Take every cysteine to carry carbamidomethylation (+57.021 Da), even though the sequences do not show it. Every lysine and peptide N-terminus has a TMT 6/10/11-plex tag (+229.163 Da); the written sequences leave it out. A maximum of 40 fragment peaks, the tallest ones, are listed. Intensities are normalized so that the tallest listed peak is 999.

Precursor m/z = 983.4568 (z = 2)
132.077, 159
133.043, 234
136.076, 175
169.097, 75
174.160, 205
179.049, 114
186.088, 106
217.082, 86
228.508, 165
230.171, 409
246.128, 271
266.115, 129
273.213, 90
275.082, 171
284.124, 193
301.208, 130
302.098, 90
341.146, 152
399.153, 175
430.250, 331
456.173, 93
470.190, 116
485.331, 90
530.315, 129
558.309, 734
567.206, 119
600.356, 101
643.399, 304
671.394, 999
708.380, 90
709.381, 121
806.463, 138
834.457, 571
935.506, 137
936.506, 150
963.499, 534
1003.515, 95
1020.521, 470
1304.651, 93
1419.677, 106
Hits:
  AEQLYEGPADDANCIA | 90%
PTMs: only the fixed ones | Formula: C80[13C]4H129N20[15N]O31S | Calculated monoisotopic mass: 1964.8989 Da | Share of listed intensity explained: 78% | Bonds covered: 7 of 15 | Neutral mass: 1964.899 Da | Residues the ladder does not order: P8-A16
Fragment assignments:
- b1+, 301.208
- b2+, 430.250
- b3+, 558.309
- b4+, 671.394
- b5+, 834.457
- b6+, 963.499
- b7+, 1020.521
- a1+, 273.213
- a3+, 530.315
- a4+, 643.399
- a5+, 806.463
- a6+, 935.506
- int(PA), 169.097
- int(AN), 186.088
- int(EGP-H2O), 266.115
- int(NC), 275.082
- int(EGP), 284.124
- int(ADD), 302.098
- int(GPAD), 341.146
- int(PADD), 399.153
- int(PADDA), 470.190
- Imm-C(cam), 133.043
- Imm-Y, 136.076
- cleaved tag, 230.171
- a6+ isotope, 936.506

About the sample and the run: The sample derives from Saccharomyces cerevisiae. Sample conditions: strain: BY4743 (diploid); material: isolated nuclei. The digest was prepared with trypsin. The instrument used was Q Exactive.